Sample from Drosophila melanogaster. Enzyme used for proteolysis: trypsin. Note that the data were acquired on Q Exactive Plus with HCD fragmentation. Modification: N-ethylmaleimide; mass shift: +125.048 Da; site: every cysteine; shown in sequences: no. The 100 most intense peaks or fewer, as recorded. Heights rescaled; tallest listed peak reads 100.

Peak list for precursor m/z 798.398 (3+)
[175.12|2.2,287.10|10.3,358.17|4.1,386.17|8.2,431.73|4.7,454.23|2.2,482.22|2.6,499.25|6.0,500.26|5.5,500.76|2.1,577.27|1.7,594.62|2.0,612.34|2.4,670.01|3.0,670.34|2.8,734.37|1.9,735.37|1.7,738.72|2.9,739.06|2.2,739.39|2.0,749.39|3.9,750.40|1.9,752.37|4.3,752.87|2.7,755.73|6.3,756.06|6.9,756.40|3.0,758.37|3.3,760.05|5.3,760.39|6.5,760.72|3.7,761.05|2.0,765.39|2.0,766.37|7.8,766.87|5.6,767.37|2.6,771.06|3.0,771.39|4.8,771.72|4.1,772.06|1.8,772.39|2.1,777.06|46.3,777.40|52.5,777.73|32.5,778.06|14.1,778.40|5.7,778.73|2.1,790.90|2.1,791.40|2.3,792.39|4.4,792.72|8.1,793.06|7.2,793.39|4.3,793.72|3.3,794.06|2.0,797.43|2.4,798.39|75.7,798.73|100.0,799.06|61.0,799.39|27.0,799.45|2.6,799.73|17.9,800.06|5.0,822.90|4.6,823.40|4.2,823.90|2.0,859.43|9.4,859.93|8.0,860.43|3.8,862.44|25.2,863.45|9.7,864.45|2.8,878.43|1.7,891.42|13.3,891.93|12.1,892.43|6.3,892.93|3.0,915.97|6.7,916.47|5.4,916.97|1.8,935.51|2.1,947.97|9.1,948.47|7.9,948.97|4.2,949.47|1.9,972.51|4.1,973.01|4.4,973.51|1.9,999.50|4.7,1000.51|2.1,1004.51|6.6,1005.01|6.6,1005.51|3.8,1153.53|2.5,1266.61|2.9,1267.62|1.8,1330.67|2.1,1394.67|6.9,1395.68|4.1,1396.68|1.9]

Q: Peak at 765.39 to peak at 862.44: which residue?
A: Gap: 97.05 | Match: proline (P) | Residue mass: 97.05

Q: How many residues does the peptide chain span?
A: Its length is 21 residues.

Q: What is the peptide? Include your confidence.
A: DGNVLLHEM(ox)QIQHPTASM(ox)IAR
Match probability: 99%
Next best: n/a

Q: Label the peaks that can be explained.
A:
mz,ion
175.12,y(1)
287.10,b(3)
358.17,a(4)
386.17,b(4)
431.73,y(8)++
482.22,b(5)-NH3
499.25,b(5)
577.27,b(10)++
612.34,b(6)
749.39,b(7)
750.40,b(7) isotope
758.37,y(13)++
760.05,y(20)+++
760.39,y(20)+++ isotope
760.72,y(20)+++ 2nd isotope
761.05,y(20)+++ 3rd isotope
765.39,y(7)
766.37,b(13)++
766.87,b(13)++ isotope
767.37,b(13)++ 2nd isotope
777.06,p-CH4SO+++
777.40,p-CH4SO+++ isotope
777.73,p-CH4SO+++ 2nd isotope
778.06,p-CH4SO+++ 3rd isotope
790.90,y(14)-CH4SO++
791.40,y(14)-CH4SO++ isotope
792.39,p-H2O+++
792.72,p-NH3+++
793.06,p-NH3+++ isotope
793.39,p-NH3+++ 2nd isotope
793.72,p-NH3+++ 3rd isotope
798.39,p+++
798.73,p+++ isotope
799.06,p+++ 2nd isotope
799.39,p+++ 3rd isotope
822.90,y(14)++
823.40,y(14)++ isotope
823.90,y(14)++ 2nd isotope
859.43,y(15)-CH4SO++
859.93,y(15)-CH4SO++ isotope
860.43,y(15)-CH4SO++ 2nd isotope
862.44,y(8)
863.45,y(8) isotope
864.45,y(8) 2nd isotope
878.43,b(8)
891.42,y(15)++
891.93,y(15)++ isotope
892.43,y(15)++ 2nd isotope
892.93,y(15)++ 3rd isotope
915.97,y(16)-CH4SO++
916.47,y(16)-CH4SO++ isotope
916.97,y(16)-CH4SO++ 2nd isotope
935.51,y(9)-CH4SO
947.97,y(16)++
948.47,y(16)++ isotope
948.97,y(16)++ 2nd isotope
949.47,y(16)++ 3rd isotope
972.51,y(17)-CH4SO++
973.01,y(17)-CH4SO++ isotope
973.51,y(17)-CH4SO++ 2nd isotope
999.50,y(9)
1000.51,y(9) isotope
1004.51,y(17)++
1005.01,y(17)++ isotope
1005.51,y(17)++ 2nd isotope
1153.53,b(10)
1266.61,b(11)
1267.62,b(11) isotope
1330.67,b(12)-CH4SO
1394.67,b(12)
1395.68,b(12) isotope
1396.68,b(12) 2nd isotope